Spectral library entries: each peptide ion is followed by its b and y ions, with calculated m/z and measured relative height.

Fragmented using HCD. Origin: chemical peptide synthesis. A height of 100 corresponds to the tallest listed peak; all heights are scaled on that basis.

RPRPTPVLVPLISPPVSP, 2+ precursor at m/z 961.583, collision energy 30
<peaks>
203.10 <7> = y2
254.16 <12> = b2
399.22 <6> = y4
496.28 <100> = y5
508.82 <4> = b9(2+)
583.31 <11> = y6
613.89 <12> = b11(2+)
670.43 <17> = b12(2+)
713.95 <18> = b13(2+)
762.47 <7> = b14(2+)
811.00 <10> = b15(2+)
860.54 <23> = b16(2+)
904.05 <42> = b17(2+)
906.53 <10> = y9
1016.64 <9> = b9
1339.86 <6> = b12
1426.89 <7> = b13
</peaks>

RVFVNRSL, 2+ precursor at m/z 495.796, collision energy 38
<peaks>
132.10 <38> = y1
219.13 <24> = y2
256.18 <11> = b2
386.73 <47> = b6(2+)
403.25 <48> = b3
430.25 <31> = b7(2+)
489.28 <16> = y4
502.31 <61> = b4
588.35 <34> = y5
616.36 <54> = b5
735.41 <100> = y6
834.48 <61> = y7
</peaks>

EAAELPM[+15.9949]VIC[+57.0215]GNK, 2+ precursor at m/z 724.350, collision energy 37
<peaks>
147.11 <17> = y1
201.09 <100> = b2
261.16 <27> = y2
272.12 <37> = b3
318.18 <14> = y3
401.17 <19> = b4
467.73 <30> = y8(2+)
478.21 <63> = y4
524.27 <2> = y9(2+)
591.29 <36> = y5
690.36 <23> = y6
837.40 <8> = y7
934.45 <47> = y8
1047.53 <6> = y9
</peaks>

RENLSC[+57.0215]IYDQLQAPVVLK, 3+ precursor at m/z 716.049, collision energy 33
<peaks>
147.11 <20> = y1
257.14 <2> = b4(2+)
260.20 <28> = y2
278.20 <4> = y5(2+)
286.15 <2> = b2
300.66 <2> = b5(2+)
359.27 <25> = y3
380.67 <4> = b6(2+)
400.19 <11> = b3
437.22 <5> = b7(2+)
458.33 <3> = y4
513.28 <21> = b4
518.75 <5> = b8(2+)
555.39 <81> = y5
576.26 <4> = b9(2+)
600.31 <26> = b5
626.42 <61> = y6
640.29 <3> = b10(2+)
696.83 <9> = b11(2+)
754.48 <55> = y7
760.34 <89> = b6
796.38 <4> = b13(2+)
867.57 <32> = y8
873.42 <100> = b7
995.62 <9> = y9
1036.49 <29> = b8
1110.65 <16> = y10
1151.52 <47> = b9
1273.72 <9> = y11
1279.57 <34> = b10
1392.66 <5> = b11
1520.72 <2> = b12
1591.75 <2> = b13
</peaks>

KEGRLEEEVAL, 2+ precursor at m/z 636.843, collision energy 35
<peaks>
132.10 <44> = y1
203.14 <56> = y2
258.14 <3> = b2
302.21 <2> = y3
357.20 <5> = b6(2+)
421.72 <15> = b7(2+)
471.27 <9> = b4
486.24 <100> = b8(2+)
535.78 <52> = b9(2+)
571.30 <18> = b10(2+)
584.35 <2> = b5
713.39 <9> = b6
842.44 <15> = b7
971.48 <72> = b8
1015.54 <8> = y9
1070.55 <18> = b9
1141.58 <8> = b10
1144.58 <7> = y10
</peaks>